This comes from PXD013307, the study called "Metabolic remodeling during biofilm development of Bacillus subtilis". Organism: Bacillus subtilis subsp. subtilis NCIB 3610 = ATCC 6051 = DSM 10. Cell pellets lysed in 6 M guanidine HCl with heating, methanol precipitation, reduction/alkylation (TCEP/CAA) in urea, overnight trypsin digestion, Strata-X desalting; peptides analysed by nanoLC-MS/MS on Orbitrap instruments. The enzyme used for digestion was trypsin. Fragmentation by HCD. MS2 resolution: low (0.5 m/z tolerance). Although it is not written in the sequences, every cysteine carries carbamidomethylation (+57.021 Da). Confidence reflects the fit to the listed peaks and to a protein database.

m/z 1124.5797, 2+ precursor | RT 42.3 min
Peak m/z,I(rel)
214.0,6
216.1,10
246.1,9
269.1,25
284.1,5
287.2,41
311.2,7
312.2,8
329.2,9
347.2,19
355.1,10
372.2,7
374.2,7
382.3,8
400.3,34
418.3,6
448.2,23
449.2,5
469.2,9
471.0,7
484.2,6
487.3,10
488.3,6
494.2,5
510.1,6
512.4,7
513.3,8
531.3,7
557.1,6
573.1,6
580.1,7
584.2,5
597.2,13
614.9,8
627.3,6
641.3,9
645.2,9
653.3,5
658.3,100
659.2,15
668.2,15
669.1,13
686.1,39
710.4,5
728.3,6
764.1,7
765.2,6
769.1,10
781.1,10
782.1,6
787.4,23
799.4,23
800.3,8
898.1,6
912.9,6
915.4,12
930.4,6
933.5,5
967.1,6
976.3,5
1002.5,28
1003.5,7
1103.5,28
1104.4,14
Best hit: ASQISQALMSQTSQEPLTTVK, very high, 99%
Modified residues: none
Error: +1.4 ppm
Matched intensity: 68%
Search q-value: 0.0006
Protein match: Swarming motility protein SwrC (swrC, O31501)
Residues: 752-772
Organism: Bacillus subtilis
Measured neutral mass: 2247.145 Da
Peptide ends: one end was not made by the enzyme
Order not shown by the fragments: A1-Q3, Q6-A7, S10-Q11, P16-L17, V20-K21
What each peak is: 246.1 y2+ | 347.2 y3+ | 448.2 y4+ | 658.3 y6+ | 787.4 y7+ | 915.4 y8+ | 1002.5 y9+ | 1103.5 y10+ | 287.2 b3+ | 400.3 b4+ | 487.3 b5+ | 686.1 b7+ | 799.4 b8+ | 930.4 b9+ | 329.2 y3-H2O+ | 641.3 y6-NH3+ | 269.1 b3-H2O+ | 382.3 b4-H2O+ | 469.2 b5-H2O+ | 597.2 b6-H2O+ | 668.2 b7-H2O+ | 372.2 a4+ | 449.2 y4+ isotope | 659.2 y6+ isotope | 800.3 b8+ isotope | 1003.5 y9+ isotope | 1104.4 y10+ isotope